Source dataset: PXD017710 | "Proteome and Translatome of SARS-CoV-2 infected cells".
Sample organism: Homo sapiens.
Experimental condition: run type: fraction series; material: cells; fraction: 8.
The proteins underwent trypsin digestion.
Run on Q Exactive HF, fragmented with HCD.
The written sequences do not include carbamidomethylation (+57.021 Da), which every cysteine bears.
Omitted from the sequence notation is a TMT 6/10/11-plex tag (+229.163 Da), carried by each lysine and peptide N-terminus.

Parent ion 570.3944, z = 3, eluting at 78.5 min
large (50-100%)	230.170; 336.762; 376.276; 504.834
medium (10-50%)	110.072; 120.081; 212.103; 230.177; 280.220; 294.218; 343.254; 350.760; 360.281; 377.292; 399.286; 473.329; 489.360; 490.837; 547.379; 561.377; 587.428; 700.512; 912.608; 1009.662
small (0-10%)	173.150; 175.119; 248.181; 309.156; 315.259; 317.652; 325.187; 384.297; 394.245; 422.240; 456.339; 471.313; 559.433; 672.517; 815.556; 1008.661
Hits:
1. KLPPNIVLK 0.99
Modifications: only the fixed ones
Molecular formula: C73[13C]12H148N15[15N]3O17
Cleavages seen: 8 of 8
From protein: Specifically androgen-regulated gene protein (SARG, Q9BW04)
Protein positions: 300-308
Neutral mass: 1708.161 Da
Residues the ladder does not order: none
Assigned peaks:
212.103	internal PN
230.170	intact tag
294.218	b1++
309.156	internal PPN
325.187	internal PNI
350.760	b2++
376.276	y1
399.286	b3++
422.240	internal LPPN
489.360	y2
504.834	b5++
559.433	a1
561.377	b6++
587.428	b1
672.517	a2
700.512	b2
815.556	y5
912.608	y6
1008.661	b5
1009.662	y7